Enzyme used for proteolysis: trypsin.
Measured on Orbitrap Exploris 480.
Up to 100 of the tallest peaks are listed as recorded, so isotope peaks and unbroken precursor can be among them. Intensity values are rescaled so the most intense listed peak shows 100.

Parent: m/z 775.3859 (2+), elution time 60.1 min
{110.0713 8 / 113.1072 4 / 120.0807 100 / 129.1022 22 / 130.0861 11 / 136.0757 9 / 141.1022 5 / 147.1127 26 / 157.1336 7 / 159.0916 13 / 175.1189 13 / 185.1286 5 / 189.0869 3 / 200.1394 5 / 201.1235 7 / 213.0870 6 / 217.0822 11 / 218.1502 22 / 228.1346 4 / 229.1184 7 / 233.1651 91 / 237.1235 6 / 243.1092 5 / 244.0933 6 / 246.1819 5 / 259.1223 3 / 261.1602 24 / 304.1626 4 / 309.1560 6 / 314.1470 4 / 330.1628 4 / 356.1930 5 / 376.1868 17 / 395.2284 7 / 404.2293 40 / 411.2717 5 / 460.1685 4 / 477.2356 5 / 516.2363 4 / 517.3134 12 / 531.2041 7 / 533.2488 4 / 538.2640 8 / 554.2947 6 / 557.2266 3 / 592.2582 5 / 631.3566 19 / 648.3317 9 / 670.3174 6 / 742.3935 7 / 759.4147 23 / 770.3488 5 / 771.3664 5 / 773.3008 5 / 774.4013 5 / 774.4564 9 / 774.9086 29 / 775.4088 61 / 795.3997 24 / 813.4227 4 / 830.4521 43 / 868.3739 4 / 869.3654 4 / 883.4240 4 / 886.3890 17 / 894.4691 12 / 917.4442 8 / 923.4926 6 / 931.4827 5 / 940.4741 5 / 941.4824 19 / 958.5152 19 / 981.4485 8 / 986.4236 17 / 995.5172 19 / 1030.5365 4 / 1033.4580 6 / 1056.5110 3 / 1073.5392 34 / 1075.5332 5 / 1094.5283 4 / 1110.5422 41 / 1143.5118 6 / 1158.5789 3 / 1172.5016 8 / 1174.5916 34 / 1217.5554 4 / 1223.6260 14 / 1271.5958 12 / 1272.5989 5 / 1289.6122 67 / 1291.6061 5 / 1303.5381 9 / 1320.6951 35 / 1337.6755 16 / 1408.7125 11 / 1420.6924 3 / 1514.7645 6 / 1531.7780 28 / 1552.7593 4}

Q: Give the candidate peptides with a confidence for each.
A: FLDTDQAQNIWAK, 0.99

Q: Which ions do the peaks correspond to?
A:
* 120.08 = immonium F
* 129.10 = y1-H2O
* 130.09 = y1-NH3
* 147.11 = y1
* 159.09 = immonium W
* 189.09 = internal-DT-CO
* 200.14 = y2-H2O
* 201.12 = y2-NH3
* 217.08 = internal-DT
* 218.15 = y2
* 228.13 = internal-NI
* 229.12 = internal-LD
* 233.17 = a2
* 243.11 = internal-QN
* 244.09 = internal-DQ
* 261.16 = b2
* 314.15 = internal-AQN
* 356.19 = internal-QNI
* 376.19 = b3
* 404.23 = y3
* 460.17 = internal-DTDQ
* 477.24 = b4
* 517.31 = y4
* 592.26 = b5
* 631.36 = y5
* 742.39 = y6-NH3
* 759.41 = y6
* 813.42 = y7-NH3
* 830.45 = y7
* 941.48 = y8-NH3
* 958.52 = y8
* 1033.46 = b9
* 1056.51 = y9-NH3
* 1073.54 = y9
* 1174.59 = y10
* 1271.60 = y11-H2O
* 1272.60 = y11-H2O M+1
* 1289.61 = y11

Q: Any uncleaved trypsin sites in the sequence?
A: The peptide contains none.

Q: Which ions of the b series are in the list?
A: b2, b3, b4, b5 and b9.

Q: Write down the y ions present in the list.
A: y1, y2, y3, y4, y5, y6, y7, y8, y9, y10 and y11.